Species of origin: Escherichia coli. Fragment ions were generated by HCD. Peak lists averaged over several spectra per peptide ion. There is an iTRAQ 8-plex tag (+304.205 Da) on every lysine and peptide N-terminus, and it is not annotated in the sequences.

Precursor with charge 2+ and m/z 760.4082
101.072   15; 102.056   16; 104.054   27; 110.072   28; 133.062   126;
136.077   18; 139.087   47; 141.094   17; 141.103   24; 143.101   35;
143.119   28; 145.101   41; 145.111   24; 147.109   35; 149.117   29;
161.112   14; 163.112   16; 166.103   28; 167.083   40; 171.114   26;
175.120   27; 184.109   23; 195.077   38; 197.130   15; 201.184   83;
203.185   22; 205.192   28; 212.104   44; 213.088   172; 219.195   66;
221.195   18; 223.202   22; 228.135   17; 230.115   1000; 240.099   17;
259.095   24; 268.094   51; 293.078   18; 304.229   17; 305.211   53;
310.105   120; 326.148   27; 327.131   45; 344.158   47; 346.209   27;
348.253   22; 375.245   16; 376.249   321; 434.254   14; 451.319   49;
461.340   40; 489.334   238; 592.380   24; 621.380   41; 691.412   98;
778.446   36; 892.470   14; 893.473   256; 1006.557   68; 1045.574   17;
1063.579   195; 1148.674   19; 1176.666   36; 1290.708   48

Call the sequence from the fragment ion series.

Precursor m/z 760.4082, charge 2+, neutral mass 1518.802 Da.

y series read C-terminus first; origin at water plus a proton (19.018):
y1 133.062: +114.044 = N
y2 230.115: +97.053 = P
y3 344.158: +114.043 = N
End of the y ladder to MH+: 1175.65 = a gap (residues unknown)

Series: b; read from: N-terminus; start: a proton (1.007):
b1 376.249: +375.242 = A with the terminal +304.21
b2 489.334: +113.085 = L/I
b4 691.412: +202.078 = a gap that could be A + M, or C + V, or D + S, or T + T
b5 778.446: +87.034 = S
b6 893.473: +115.027 = D
b7 1006.557: +113.084 = L/I
b8 1063.579: +57.022 = G
b9 1176.666: +113.087 = L/I
b10 1290.708: +114.042 = N
MH+ less water exceeds the last b ion by 211.09, corresponding to a gap that could be N + P

Putting the steps together: AL<gap 202.078>SDLGLNPN. This is not a full sequence. L stands for leucine or isoleucine, which have the same mass.

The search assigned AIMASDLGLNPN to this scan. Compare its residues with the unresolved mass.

The gap of 202.078 is MA, calculated 202.078.
Its calculated mass is 1518.802 Da, and the precursor gives 1518.802.

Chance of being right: 0.99
Peak labels:
m/z 230.115: y2
m/z 376.249: b1
m/z 893.473: b6
m/z 489.334: b2
m/z 1063.579: b8
m/z 213.088: y2-NH3
m/z 133.062: y1
m/z 691.412: b4
m/z 1006.557: b7
m/z 305.211: intact tag
m/z 1290.708: b10
m/z 344.158: y3
m/z 327.131: y3-NH3
m/z 212.104: y2-H2O
m/z 461.340: a2
m/z 778.446: b5
m/z 1176.666: b9
m/z 143.119: internal-LG-CO
m/z 326.148: y3-H2O
m/z 104.054: immonium M
m/z 171.114: internal-LG
m/z 592.380: a3
m/z 348.253: a1
m/z 1148.674: a9
m/z 1045.574: b8-H2O
m/z 228.135: internal-LN